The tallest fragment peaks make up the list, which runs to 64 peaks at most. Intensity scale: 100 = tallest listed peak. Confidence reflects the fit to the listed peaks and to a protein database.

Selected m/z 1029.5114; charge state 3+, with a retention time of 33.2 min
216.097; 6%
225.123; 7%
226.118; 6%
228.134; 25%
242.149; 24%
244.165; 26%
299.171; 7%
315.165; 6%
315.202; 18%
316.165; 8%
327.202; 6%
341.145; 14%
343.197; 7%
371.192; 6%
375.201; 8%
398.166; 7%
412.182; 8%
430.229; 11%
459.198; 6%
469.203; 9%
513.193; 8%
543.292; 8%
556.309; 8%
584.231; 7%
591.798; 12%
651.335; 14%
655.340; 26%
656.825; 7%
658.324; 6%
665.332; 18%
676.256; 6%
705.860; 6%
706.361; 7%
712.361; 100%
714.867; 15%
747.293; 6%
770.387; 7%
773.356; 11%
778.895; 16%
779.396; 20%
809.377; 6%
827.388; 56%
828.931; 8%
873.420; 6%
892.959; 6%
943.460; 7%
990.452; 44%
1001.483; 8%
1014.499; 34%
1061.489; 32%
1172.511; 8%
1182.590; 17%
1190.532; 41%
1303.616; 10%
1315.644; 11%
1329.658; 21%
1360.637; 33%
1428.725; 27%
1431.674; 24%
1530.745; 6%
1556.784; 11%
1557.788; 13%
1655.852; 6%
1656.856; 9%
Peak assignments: y2 +PK at 244.165, y3 +A at 315.202, y4 +D at 430.229, y6 +PQ at 655.340, y7 +G at 712.361, y8 +N[Deamidated] at 827.388, y9 +Y at 990.452, y10 +A at 1061.489, y11 +E at 1190.532, y12 +I at 1303.616, y13 +G at 1360.637, y14 +A at 1431.674, y15 +V at 1530.745, y25^2 at 1315.644, b2 +LQ at 242.149, b3 +T at 343.197, b5 +NV at 556.309, b8 +YSH at 943.460, b9 +A at 1014.499, b11 +PA at 1182.590, b11^2 at 591.798, b12 +F at 1329.658, b12^2 at 665.332, b13 +V at 1428.725, b13^2 at 714.867, b14 +Q at 1556.784, b14^2 at 778.895, b15 +V at 1655.852, y8-H2O at 809.377, y11-H2O at 1172.511, b2-NH3 at 225.123, b12-NH3^2 at 656.825, b13-H2O^2 at 705.860, b14-NH3^2 at 770.387, int TN at 216.097, int PQ at 226.118, int VQ at 228.134, int QVA at 299.171, int TNV at 315.165, int PAF at 316.165, int VQV at 327.202, int PQD at 341.145, int AGIE at 371.192, int FVQ at 375.201, int N[Deamidated]GPQ at 398.166, int PQDA at 412.182, int YSHA at 459.198, int PAFVQ at 543.292, b13-H2O^2+i at 706.361, b14^2+i at 779.396, b14+i at 1557.788, b15+i at 1656.856
Proposed sequence: LQTNVYSHAPAFVQVAGIEAYN[Deamidated]GPQDAPK
Chance of being right: 99%
Formula: C139H208N36O44
Calculated monoisotopic mass: 3085.5145 Da
Share of listed intensity explained: 90%
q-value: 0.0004
Species: Coprothermobacter proteolyticus
Observed mass: 3085.512 Da

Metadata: The sample: organism: SEM1b microbial consortium (Ruminiclostridium thermocellum, Coprothermobacter proteolyticus, Methanothermobacter thermautotrophicus and others); material: cells from culture; medium: spruce cellulose medium; time: 13 h. The protease here was trypsin. The fragmentation method was HCD, and the measurements were made on Q Exactive.